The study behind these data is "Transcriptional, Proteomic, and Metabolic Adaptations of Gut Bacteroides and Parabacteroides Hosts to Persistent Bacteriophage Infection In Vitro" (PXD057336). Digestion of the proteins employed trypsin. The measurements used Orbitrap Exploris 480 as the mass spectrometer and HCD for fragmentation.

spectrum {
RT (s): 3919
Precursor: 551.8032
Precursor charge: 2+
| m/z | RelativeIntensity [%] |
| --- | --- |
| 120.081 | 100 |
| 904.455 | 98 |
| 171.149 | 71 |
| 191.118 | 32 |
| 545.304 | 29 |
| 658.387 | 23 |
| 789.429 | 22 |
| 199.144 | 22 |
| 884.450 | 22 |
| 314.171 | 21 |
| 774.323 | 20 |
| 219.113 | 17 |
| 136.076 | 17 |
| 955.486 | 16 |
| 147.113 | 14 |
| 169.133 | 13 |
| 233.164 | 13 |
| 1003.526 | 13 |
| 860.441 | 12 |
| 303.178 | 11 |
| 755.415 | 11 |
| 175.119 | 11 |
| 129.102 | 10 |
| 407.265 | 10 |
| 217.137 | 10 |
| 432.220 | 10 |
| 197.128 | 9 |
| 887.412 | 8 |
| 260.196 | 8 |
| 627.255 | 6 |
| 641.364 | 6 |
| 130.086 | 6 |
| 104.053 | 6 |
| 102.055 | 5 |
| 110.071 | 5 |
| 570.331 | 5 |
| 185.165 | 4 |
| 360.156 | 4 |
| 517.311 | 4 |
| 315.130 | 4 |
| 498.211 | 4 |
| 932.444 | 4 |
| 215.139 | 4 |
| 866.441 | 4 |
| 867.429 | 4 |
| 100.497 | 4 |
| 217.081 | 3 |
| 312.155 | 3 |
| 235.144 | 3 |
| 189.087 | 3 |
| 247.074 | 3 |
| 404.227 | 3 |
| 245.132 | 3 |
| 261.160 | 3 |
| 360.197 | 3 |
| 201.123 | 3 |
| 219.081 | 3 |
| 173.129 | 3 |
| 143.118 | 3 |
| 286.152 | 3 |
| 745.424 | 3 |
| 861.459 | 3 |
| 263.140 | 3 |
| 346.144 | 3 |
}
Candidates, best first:
#1 VVDMLLEQR [very likely, 90%]
Modifications: none; Formula: C47H83N13O15S; Theoretical neutral mass: 1101.5852 Da; Precursor mass error: +6.0 ppm; Observed mass: 1101.592 Da
Labelled peaks:
* 175.12 = y1
* 303.18 = y2
* 432.22 = y3
* 545.30 = y4
* 658.39 = y5
* 789.43 = y6
* 904.46 = y7
* 1003.53 = y8
* 199.14 = b2
* 314.17 = b3
* 286.15 = y2-NH3
* 641.36 = y5-NH3
* 171.15 = a2
* 217.14 = ML-CO internal
* 219.08 = DM-CO internal
* 245.13 = ML internal
* 247.07 = DM internal
* 346.14 = VDM internal
* 360.16 = DML internal
* 102.06 = E immonium
* 104.05 = M immonium
Probable second peptide in the scan: FAENAYFIK (2+, m/z 551.78): y1 147.11, b2 219.11, y2 260.20, y3 407.27, y4 570.33, y7 884.45, y8 955.49